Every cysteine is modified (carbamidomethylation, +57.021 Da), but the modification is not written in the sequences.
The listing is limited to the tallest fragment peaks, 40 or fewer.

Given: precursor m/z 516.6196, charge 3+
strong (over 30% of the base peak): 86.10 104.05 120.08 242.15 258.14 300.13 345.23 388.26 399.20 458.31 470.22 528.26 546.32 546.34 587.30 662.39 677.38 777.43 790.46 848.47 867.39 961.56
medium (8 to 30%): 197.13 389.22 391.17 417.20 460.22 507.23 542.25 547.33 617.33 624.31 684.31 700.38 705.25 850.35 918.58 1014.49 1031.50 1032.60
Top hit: SDLTAVLADFGLAVR (very high)
Modifications: none | Monoisotopic mass: 1546.8355 Da | Share of listed intensity explained: 44% | Backbone bonds with an ion: 7 of 14 | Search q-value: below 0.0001 | From protein: Activin receptor type-2B (ACVR2B, Q13705) | Residues: 331-345 | Taxon: Homo sapiens
Labelled peaks: 86.10 immonium L/I | 120.08 immonium F | 242.15 int GLA | 345.23 y3 | 389.22 y7(2+) | 391.17 int ADFG | 417.20 b4 | 458.31 y4 | 470.22 b5-H2O | 587.30 b6 | 662.39 y6 | 700.38 b7 | 777.43 y7 | 848.47 y8 | 961.56 y9

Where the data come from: The analysed material came from Homo sapiens. Proteolysis: trypsin. Data acquired on TripleTOF 5600.